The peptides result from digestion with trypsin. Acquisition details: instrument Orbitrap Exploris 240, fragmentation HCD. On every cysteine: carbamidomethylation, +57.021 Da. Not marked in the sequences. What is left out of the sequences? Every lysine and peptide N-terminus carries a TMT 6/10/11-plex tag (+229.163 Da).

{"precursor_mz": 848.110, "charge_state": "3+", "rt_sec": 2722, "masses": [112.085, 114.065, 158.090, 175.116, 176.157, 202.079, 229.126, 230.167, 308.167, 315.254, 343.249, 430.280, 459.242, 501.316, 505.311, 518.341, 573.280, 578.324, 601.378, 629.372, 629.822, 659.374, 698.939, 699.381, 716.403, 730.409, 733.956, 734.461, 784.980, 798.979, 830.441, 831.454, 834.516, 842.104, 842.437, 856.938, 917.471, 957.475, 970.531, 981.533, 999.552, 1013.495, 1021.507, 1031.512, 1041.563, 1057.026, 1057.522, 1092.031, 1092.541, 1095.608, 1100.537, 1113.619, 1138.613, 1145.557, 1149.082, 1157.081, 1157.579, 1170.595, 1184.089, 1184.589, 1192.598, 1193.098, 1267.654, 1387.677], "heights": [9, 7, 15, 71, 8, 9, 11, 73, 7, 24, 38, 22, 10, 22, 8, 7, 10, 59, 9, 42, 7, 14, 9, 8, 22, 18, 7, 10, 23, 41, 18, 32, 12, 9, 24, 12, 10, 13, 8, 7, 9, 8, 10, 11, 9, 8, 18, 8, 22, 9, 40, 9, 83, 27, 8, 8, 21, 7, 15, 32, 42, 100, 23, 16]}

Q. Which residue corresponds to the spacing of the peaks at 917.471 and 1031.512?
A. Difference 114.041, in line with asparagine (N) (residue mass 114.043).

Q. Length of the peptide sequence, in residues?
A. 23 residues in total.

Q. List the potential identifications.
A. LSAQSNSNNIEPARTAGVSGLAR [0.99]

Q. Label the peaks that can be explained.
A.
m/z 175.116: y_1+ +R
m/z 659.374: y_7+
m/z 730.409: y_8+ +A
m/z 831.454: y_9+ +T
m/z 578.324: y_12++ +PAR
m/z 856.938: y_17++
m/z 957.475: y_19++ +SN
m/z 1021.507: y_20++ +Q
m/z 1057.026: y_21++ +A
m/z 1100.537: y_22++ +S
m/z 343.249: b_1+ +L
m/z 430.280: b_2+ +S
m/z 501.316: b_3+ +A
m/z 629.372: b_4+ +Q
m/z 716.403: b_5+ +S
m/z 830.441: b_6+ +N
m/z 917.471: b_7+ +S
m/z 1031.512: b_8+ +N
m/z 1145.557: b_9+ +N
m/z 1387.677: b_11+ +IE
m/z 1092.541: b_20++
m/z 1149.082: b_21++ +L
m/z 158.090: y_1-NH3+
m/z 229.126: y_2-NH3+
m/z 970.531: y_10-NH3+
m/z 1041.563: y_11-NH3+
m/z 1138.613: y_12-NH3+
m/z 1267.654: y_13-NH3+
m/z 1092.031: y_22-NH3++
m/z 699.381: b_5-NH3+
m/z 315.254: a_1+
m/z 601.378: a_4+
m/z 842.104: p-H2O+++
m/z 842.437: p-NH3+++
m/z 202.079: internal SN
m/z 112.085: R-NH3 immonium
m/z 230.167: whole tag
m/z 1057.522: y_21++ isotope

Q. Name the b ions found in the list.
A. b1, b2, b3, b4, b5, b6, b7, b8, b9, b11, b20 and b21.

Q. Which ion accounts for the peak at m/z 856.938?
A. m/z 856.938 = y_17++; the last 17 residues (SNNIEPARTAGVSGLAR), charge 2+.

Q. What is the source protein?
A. E3 ubiquitin-protein ligase TRIP12 (Trip12, G5E870), residues 1086 to 1108.

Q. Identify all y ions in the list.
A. y1, y7, y8, y9, y12, y17, y19, y20, y21 and y22.